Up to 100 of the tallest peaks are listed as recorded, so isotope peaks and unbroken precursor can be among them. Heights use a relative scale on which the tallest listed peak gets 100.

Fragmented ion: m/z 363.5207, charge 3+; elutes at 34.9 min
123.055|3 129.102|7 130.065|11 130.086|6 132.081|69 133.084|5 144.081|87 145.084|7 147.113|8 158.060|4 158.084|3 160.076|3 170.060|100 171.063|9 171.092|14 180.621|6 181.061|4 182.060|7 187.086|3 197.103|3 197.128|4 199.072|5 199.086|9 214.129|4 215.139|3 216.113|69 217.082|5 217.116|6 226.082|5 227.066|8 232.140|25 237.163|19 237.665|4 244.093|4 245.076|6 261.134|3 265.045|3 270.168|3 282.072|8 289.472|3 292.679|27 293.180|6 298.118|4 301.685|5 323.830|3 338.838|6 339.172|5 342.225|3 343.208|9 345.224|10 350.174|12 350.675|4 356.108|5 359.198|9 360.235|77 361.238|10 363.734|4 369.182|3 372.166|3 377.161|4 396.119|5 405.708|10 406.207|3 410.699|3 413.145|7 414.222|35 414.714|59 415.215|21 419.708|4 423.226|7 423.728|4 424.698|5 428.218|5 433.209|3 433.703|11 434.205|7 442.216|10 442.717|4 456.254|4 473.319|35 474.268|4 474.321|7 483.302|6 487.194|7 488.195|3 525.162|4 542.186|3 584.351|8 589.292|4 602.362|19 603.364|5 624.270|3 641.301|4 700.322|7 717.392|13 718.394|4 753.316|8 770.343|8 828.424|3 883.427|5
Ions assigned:
m/z 147.113: y1
m/z 360.235: y3
m/z 180.621: y3(2+)
m/z 473.319: y4
m/z 237.163: y4(2+)
m/z 602.362: y5
m/z 301.685: y5(2+)
m/z 717.392: y6
m/z 359.198: y6(2+)
m/z 423.226: y7(2+)
m/z 372.166: b2
m/z 487.194: b3
m/z 129.102: y1-H2O
m/z 130.086: y1-NH3
m/z 342.225: y3-H2O
m/z 343.208: y3-NH3
m/z 584.351: y5-H2O
m/z 292.679: y5-H2O(2+)
m/z 828.424: y7-NH3
m/z 414.222: y7-H2O(2+)
m/z 414.714: y7-NH3(2+)
m/z 216.113: a1
m/z 214.129: GR internal
m/z 217.082: DE-CO internal
m/z 227.066: DE-H2O internal
m/z 244.093: QD internal
m/z 245.076: DE internal
m/z 456.254: ELGR internal
m/z 217.116: a1 isotope
m/z 237.665: y4(2+) isotope
m/z 293.180: y5-H2O(2+) isotope
m/z 361.238: y3 isotope
m/z 415.215: y7-NH3(2+) isotope
m/z 423.728: y7(2+) isotope
m/z 474.321: y4 isotope
m/z 488.195: b3 isotope
m/z 603.364: y5 isotope
m/z 718.394: y6 isotope
Assignment: [Carbamidomethyl]-WQDELGRK [probable]
Modifications: carbamidomethylation on the N-terminus
Calculated mass: 1087.5411 Da
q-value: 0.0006
From protein: 60S ribosomal protein L3 (LOC113506956, A0A7E5WYP5)
Residues: 137-144
Order not fixed by the main ion series: G6-R7

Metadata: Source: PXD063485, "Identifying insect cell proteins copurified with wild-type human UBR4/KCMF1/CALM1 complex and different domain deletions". Source organism: Trichoplusia ni. Recorded for this sample: strain: High Five cells; material: purified recombinant human UBR4/KCMF1/CALM1 complex with copurified insect proteins; extract: HisTrap affinity and size-exclusion purification. The protease used was trypsin. Acquired on Orbitrap Exploris 480 with HCD.